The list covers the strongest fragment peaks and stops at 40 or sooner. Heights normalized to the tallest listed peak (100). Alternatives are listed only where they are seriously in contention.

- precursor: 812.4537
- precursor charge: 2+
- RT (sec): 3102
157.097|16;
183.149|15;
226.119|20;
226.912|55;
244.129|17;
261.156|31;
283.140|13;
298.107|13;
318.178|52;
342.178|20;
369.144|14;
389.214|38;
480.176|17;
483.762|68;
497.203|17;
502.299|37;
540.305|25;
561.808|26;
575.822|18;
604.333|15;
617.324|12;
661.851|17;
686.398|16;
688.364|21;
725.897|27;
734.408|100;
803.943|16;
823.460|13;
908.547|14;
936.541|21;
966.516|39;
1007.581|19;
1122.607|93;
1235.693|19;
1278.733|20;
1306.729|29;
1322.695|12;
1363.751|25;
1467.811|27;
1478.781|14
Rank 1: GVPLYRHIADLAGNK (confidence 0.99)
Modifications: none | Mass error: +2.2 ppm | Intensity explained: 64% | Cleavages seen: 9 of 14 | Residues whose order the peaks leave open: G1-V2, P3-R6, N14-K15
Fragment matches: 261.156 -> y2, 318.178 -> y3, 389.214 -> y4, 502.299 -> y5, 617.324 -> y6, 688.364 -> y7, 1467.811 -> y13, 734.408 -> y13++, 157.097 -> b2, 686.398 -> b6, 823.460 -> b7, 936.541 -> b8, 1007.581 -> b9, 1122.607 -> b10, 561.808 -> b10++, 1235.693 -> b11, 1306.729 -> b12, 1363.751 -> b13, 244.129 -> y2-NH3, 725.897 -> y13-NH3++, 908.547 -> a8, 1278.733 -> a12, 803.943 -> precursor-NH3++

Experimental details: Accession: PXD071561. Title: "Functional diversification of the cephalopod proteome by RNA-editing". The sample material stems from Doryteuthis pealeii. Peptides were generated by digestion with trypsin. Fragmentation: HCD; instrument: Orbitrap Exploris 480.